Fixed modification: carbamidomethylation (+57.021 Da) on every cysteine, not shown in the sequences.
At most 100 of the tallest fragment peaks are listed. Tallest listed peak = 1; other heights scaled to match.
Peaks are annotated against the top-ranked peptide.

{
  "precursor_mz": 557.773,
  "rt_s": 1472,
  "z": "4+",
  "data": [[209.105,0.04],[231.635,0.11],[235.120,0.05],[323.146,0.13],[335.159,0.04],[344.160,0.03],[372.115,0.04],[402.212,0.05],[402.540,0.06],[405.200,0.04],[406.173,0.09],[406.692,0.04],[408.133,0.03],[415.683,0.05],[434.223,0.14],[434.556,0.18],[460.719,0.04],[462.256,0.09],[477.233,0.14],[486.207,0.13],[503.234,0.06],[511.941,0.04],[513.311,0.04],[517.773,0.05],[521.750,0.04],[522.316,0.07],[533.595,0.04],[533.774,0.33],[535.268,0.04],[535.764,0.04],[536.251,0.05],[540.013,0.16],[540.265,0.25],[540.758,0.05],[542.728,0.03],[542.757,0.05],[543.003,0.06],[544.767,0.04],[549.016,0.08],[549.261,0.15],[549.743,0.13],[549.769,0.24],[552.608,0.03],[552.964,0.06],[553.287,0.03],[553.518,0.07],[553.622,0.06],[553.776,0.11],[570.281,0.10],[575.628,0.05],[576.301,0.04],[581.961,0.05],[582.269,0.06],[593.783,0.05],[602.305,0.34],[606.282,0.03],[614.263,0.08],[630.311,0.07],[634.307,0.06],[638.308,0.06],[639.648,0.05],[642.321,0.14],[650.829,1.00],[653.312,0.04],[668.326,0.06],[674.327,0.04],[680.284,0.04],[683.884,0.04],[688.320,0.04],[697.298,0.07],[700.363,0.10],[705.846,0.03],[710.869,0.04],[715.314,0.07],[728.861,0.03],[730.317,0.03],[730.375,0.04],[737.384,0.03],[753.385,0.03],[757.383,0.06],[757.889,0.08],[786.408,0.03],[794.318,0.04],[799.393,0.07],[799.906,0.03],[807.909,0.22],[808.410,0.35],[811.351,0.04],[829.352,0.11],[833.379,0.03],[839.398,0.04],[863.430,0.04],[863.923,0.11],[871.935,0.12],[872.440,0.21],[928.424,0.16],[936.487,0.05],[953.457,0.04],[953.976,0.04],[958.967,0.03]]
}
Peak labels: 650.83 = y11^2, 808.41 = y14^2 isotope, 602.31 = y10^2, 533.77 = y9^2, 540.27 = y18^4 isotope, 807.91 = y14^2, 872.44 = y15^2 isotope, 434.56 = y11^3 isotope, 540.01 = y18^4, 928.42 = b8, 642.32 = y11-17^2, 477.23 = y8^2, 434.22 = y11^3, 323.15 = b3, 486.21 = b4, 871.94 = y15^2, 829.35 = b7, 231.64 = y3^2, 700.36 = y12^2, 462.26 = y3, 406.17 = b7-18^2, 614.26 = b5, 757.89 = y13^2 isotope, 715.31 = b6, 553.52 = p-17^4, 799.39 = y14-17^2, 697.30 = b6-18, 634.31 = y5, 638.31 = b11^2, 757.38 = y13^2, 235.12 = internal-PH, 593.78 = y10-17^2, 863.43 = y15-17^2, 688.32 = y6-17, 209.11 = b2, 953.46 = y8, 811.35 = b7-18
Assignment: AHNYQTNVPHIFTAGDMRR
Chance of being right: 99%
PTMs: none; Chemical formula: C96H146N32O28S; Monoisotopic mass: 2227.0705 Da; Matched intensity: 62%; Cleavages seen: 13 of 18

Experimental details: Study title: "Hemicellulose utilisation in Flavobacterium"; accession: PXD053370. Source species: Flavobacterium sp. F52. Experimental condition: strain: DSM2064 (UW101); material: whole cells; medium: minimal A medium with glucose. The digest was prepared with trypsin. Instrument = Orbitrap Fusion.